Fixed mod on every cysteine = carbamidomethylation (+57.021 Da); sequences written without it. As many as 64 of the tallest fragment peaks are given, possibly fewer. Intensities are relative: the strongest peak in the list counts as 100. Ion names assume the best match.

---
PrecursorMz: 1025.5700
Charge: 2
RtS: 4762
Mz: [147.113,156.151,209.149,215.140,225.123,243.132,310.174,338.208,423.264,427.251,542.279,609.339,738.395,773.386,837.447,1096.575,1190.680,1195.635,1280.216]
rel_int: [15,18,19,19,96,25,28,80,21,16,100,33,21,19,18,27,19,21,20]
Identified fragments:
147.113  y1+ +K
310.174  y2+ +Y
423.264  y3+ +L
609.339  y4+ +W
1096.575  y8+
1195.635  y9+ +V
243.132  b2+ +[Acetyl]-VT
427.251  b4+ +LA
542.279  b5+ +D
225.123  b2-H2O+
338.208  b3-H2O+
738.395  b7-H2O+
215.140  a2+
Peptide candidates:
- [Acetyl]-VTLADITVVCTLLWLYK, 90%
Modifications: acetylation on the N-terminus; Chemical formula: C97H156N20O26S; Share of listed intensity explained: 82%; Backbone bonds with an ion: 9 of 16; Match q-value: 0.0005; Precursor neutral mass: 2049.125 Da; Order not shown by the fragments: V1-T2, L3-A4, I6-V8, C10-L13

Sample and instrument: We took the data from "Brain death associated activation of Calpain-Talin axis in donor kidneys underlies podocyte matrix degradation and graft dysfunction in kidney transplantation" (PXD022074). Source species: Homo sapiens. Proteolysis was carried out with trypsin. Analysis was carried out on Q Exactive HF.